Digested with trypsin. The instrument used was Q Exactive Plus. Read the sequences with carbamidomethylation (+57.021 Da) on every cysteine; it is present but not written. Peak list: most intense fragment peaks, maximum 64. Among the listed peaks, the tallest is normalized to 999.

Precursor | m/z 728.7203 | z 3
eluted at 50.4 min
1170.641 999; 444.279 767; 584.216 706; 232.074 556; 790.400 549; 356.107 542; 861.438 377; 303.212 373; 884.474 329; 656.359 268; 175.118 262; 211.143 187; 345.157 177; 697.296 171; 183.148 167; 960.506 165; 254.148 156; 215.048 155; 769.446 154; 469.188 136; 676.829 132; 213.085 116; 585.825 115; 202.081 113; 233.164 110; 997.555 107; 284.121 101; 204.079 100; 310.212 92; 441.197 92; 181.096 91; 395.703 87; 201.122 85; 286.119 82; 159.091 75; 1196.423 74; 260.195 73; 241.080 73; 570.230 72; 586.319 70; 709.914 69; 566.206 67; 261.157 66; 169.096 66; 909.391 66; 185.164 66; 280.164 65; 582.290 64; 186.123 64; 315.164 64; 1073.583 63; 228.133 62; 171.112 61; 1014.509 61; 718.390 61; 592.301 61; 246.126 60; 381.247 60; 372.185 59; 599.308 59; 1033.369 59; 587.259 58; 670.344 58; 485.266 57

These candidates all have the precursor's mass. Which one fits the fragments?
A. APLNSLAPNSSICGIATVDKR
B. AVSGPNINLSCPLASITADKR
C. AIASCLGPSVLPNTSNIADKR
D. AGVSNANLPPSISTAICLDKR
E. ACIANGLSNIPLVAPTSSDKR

E (ACIANGLSNIPLVAPTSSDKR). Matching b and y ions: 3 for A, 4 for B, 2 for C, 4 for D and 13 for E.

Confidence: almost certain
Peak annotations: 175.118 y1 | 204.079 a2 | 232.074 b2 | 303.212 y2 | 310.212 int. PLV | 315.164 int. LSN | 345.157 b3 | 372.185 int. NGLS | 381.247 int. PLVA | 395.703 y7++ | 570.230 b6-NH3 | 585.825 y11++ | 587.259 b6 | 592.301 y5 | 790.400 y7 | 861.438 y8 | 960.506 y9 | 1073.583 y10 | 1170.641 y11